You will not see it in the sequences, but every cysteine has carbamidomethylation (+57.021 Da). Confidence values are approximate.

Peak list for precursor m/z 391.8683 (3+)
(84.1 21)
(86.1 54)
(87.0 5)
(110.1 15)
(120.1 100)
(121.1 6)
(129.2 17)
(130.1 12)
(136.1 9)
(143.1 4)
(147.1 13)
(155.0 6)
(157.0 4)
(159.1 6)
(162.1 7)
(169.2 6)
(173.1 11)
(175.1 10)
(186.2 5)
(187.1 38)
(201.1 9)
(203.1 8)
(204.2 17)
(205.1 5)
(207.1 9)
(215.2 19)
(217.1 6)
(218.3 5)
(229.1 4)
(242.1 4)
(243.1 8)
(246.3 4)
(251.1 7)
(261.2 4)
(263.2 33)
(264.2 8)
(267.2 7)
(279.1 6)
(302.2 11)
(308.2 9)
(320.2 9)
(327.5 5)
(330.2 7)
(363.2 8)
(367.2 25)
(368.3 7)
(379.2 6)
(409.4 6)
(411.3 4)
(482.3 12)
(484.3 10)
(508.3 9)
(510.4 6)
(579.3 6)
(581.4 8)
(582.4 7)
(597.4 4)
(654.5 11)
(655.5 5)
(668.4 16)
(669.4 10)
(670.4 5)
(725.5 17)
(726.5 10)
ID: FSDVAGLHEAK - 98%
Modifications: none
Formula: C52H80N14O17
Theoretical neutral mass: 1172.5826 Da
Bonds covered: 5 of 10
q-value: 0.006
From protein: ATP-dependent metallopeptidase HflB subfamily protein (TGME49_202630, S8F993)
Species: Toxoplasma gondii
Observed mass: 1172.583 Da
Peaks accounted for:
  86.1 imm. L/I
  110.1 imm. H
  120.1 imm. F
  129.2 y1-18
  147.1 y1
  201.1 y2-17
  207.1 a2
  330.2 y3-17
  484.3 y4
  597.4 y5
  654.5 y6
  655.5 y6+i
  725.5 y7
  726.5 y7+i

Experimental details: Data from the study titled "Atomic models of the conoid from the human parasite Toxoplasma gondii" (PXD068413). Organism(s): Toxoplasma gondii. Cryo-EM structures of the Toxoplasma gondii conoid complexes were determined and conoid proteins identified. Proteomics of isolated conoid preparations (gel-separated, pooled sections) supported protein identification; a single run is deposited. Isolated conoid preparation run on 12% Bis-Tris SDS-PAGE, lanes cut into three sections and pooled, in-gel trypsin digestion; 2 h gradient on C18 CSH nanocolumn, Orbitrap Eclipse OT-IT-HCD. Enzyme used for proteolysis: trypsin. Tandem mass spectra were obtained on Orbitrap Eclipse. Fragment tolerance: 0.5 m/z.